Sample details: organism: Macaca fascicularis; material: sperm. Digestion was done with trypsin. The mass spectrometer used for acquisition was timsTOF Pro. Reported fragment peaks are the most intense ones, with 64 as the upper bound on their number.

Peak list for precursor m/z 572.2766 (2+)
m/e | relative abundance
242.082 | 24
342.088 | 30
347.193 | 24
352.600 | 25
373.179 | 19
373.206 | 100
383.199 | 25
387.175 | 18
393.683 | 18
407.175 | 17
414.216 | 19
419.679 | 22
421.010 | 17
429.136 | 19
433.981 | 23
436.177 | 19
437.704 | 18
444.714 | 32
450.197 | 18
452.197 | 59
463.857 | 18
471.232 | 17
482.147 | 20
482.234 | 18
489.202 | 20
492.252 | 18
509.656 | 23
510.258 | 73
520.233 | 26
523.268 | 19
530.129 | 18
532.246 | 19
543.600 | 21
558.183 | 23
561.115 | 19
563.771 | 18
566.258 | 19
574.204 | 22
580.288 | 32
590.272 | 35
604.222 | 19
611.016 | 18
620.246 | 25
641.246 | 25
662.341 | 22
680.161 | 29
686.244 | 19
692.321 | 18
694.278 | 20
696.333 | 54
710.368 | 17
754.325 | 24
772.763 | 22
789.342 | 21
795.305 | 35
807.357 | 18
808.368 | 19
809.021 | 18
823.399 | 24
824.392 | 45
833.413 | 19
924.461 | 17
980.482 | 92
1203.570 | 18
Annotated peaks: y3 (373.21); QWH internal (452.20); y8-NH3(2+) (482.23); y4-H2O (492.25); y4 (510.26); y5 (696.33); b6-NH3 (754.33); y6-NH3 (807.36); y6 (824.39); y8 (980.48)
Rank 1: YGVQWHPEK
Assignment confidence: very high, 99%
Runners-up: none
Theoretical neutral mass: 1142.5509 Da; Mass error: -10.7 ppm; Share of listed intensity explained: 30%; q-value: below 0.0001; Observed mass: 1142.539 Da; Termini: one end was not made by the enzyme